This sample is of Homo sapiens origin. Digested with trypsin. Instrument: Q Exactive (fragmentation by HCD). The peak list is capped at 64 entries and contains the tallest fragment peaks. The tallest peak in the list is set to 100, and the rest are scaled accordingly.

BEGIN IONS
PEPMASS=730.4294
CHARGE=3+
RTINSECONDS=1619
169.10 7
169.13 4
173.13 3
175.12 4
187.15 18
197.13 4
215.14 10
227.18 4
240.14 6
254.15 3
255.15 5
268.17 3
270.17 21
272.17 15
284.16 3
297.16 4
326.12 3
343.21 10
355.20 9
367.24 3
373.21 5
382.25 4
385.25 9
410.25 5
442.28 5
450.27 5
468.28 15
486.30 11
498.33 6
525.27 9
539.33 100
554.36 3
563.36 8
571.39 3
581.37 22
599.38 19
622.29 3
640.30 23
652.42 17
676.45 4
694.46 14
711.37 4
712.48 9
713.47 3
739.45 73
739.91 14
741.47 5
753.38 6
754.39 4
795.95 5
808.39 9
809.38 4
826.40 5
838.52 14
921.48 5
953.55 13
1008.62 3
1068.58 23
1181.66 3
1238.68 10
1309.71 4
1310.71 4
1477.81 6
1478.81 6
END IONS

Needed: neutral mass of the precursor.
2188.266 Da, from (m/z − 1.00728) × 3.

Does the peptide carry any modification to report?
No, nothing to report.

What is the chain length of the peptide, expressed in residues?
The peptide has 22 residues.

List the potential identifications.
TLSALLLPAAGLDDVSLPVAPR (confidence 99%)

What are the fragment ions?
169.10 -> PA internal, 175.12 -> y1, 187.15 -> a2, 197.13 -> b2-H2O, 215.14 -> b2, 227.18 -> LL internal, 240.14 -> PAA internal, 255.15 -> y2-NH3, 268.17 -> PVA internal, 270.17 -> y5++, 272.17 -> y2, 284.16 -> b3-H2O, 297.16 -> PAAG internal, 343.21 -> y3, 355.20 -> b4-H2O, 373.21 -> b4, 385.25 -> LSAL internal, 410.25 -> PAAGL internal, 442.28 -> y4, 468.28 -> b5-H2O, 486.30 -> b5, 525.27 -> PAAGLD internal, 539.33 -> y5, 571.39 -> a6, 581.37 -> b6-H2O, 599.38 -> b6, 652.42 -> y6, 694.46 -> b7-H2O, 739.45 -> y7, 795.95 -> y16++, 838.52 -> y8, 953.55 -> y9, 1008.62 -> b11, 1068.58 -> y10, 1181.66 -> y11, 1238.68 -> y12, 1309.71 -> y13, 1310.71 -> y13 13C, 1477.81 -> y15, 1478.81 -> y15 13C

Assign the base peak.
m/z 539.33 corresponds to y5, i.e. the last 5 residues (PVAPR), charge 1+.